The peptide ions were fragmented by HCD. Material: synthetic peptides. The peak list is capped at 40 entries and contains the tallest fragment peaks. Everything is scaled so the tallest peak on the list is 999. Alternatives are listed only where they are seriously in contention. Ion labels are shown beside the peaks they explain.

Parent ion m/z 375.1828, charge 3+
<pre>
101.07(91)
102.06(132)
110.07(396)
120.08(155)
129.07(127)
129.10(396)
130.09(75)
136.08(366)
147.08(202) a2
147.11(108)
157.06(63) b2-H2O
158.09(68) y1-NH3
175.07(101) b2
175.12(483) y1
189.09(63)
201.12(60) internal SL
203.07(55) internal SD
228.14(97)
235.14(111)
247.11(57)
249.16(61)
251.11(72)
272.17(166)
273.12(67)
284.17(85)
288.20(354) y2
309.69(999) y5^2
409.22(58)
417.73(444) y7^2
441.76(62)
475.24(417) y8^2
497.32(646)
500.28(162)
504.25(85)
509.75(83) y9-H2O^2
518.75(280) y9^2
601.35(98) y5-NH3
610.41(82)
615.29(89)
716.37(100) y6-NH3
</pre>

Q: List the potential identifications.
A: SSDTDSRSLR [very strong, 99%]